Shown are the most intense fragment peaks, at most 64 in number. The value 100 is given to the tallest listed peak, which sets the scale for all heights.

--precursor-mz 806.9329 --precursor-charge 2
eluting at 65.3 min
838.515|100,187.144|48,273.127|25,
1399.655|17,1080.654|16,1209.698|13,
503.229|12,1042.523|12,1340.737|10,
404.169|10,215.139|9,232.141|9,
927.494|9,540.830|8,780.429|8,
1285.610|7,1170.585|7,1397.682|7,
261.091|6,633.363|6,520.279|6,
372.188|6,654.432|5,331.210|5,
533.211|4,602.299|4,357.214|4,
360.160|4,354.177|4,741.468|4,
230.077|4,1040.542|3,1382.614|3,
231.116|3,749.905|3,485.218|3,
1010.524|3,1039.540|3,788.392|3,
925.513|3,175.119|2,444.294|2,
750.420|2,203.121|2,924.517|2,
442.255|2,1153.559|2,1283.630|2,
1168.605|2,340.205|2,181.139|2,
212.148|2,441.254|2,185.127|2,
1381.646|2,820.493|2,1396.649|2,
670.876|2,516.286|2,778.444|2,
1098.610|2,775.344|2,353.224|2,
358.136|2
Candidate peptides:
1) [Acetyl]-MVMEK[GG]PSPLLVGR [99%]
Formula: C70H121N19O20S2
Error: +2.2 ppm
Matched intensity: 56%
Neutral mass: 1611.851 Da
Residues the ladder does not order: M1-V2, P8-L9
Assigned peaks: [(838.515, "y8+"), (273.127, "b2+"), (1080.654, "y9+"), (1209.698, "y10+"), (503.229, "internal MEK[GG]"), (1340.737, "y11+"), (404.169, "b3+"), (232.141, "y2+"), (540.830, "y9++"), (261.091, "internal ME"), (372.188, "internal EK[GG]"), (654.432, "y6+"), (331.210, "y3+"), (533.211, "b4+"), (602.299, "internal VMEK[GG]"), (360.160, "internal VME"), (354.177, "internal EK[GG]-H2O"), (741.468, "y7+"), (231.116, "internal VM"), (485.218, "internal MEK[GG]-H2O"), (175.119, "y1+"), (444.294, "y4+"), (203.121, "internal VM-CO"), (670.876, "y11++"), (775.344, "b5+")]

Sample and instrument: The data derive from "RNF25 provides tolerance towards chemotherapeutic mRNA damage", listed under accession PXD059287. Origin (species): Homo sapiens. Experimental condition: strain: HAP1; material: cells; dose: 5 µM; time: 4 hours; extract: diGly (ubiquitin remnant) peptide enrichment. The sample was digested using trypsin. MS2 spectra: HCD, acquired on Q Exactive Plus.